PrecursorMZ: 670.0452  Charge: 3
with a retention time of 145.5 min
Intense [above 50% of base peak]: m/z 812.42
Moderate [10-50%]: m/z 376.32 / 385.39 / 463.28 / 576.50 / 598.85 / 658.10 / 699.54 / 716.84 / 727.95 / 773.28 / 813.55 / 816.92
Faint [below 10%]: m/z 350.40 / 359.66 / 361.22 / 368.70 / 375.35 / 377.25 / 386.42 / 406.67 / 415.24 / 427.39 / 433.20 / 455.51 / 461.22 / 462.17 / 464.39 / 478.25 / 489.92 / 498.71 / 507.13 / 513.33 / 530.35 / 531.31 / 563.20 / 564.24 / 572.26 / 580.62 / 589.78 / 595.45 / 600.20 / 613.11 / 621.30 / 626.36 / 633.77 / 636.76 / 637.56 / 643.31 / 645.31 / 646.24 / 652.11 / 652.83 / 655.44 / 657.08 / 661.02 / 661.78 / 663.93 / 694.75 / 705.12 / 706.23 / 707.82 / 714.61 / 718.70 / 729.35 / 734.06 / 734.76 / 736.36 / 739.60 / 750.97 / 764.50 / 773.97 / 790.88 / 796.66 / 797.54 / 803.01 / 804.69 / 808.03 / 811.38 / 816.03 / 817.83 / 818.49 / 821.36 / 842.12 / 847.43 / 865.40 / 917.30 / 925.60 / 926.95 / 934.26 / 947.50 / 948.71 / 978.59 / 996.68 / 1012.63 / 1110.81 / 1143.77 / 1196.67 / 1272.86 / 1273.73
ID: (tmt)-ALADVLPSFEC(cam)LSK(tmt)
Conf.: 0.99
Modified residues: a TMT 6/10/11-plex tag on the N-terminus, carbamidomethylation on C11 and a TMT 6/10/11-plex tag on K14
Chemical formula: C85[13C]8H152N18[15N]2O26S
Calculated mass: 2007.1116 Da
Precursor error: +1.1 ppm
Explained intensity: 62%
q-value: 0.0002
Measured neutral mass: 2007.114 Da
Residues the ladder does not order: A1-V5, P7-S8
Annotated peaks: y4 2+ 368.70; y1 376.32; y1 isotope 377.25; y2 463.28; y2 isotope 464.39; b9-H2O 2+ 563.20; y3 576.50; y8-H2O 2+ 589.78; y8 2+ 598.85; y9 2+ 655.44; b5 699.54; b11 2+ 716.84; y4 736.36; b12 2+ 773.28; b6 812.42; b6 isotope 813.55; b13 2+ 816.92; y5 865.40; b8 996.68; b9 1143.77; y8 1196.67; b10 1272.86; b10 isotope 1273.73

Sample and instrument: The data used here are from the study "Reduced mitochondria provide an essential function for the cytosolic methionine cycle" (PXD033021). The sample comes from Paratrimastix pyriformis. Sample details: material: cells; tmt channels: differential centrifugation subcellular fractions (LOPIT). The protease here was trypsin. For these measurements the instrument was Orbitrap Fusion and fragmentation was done by CID. Fragment m/z values are accurate only to about 0.5.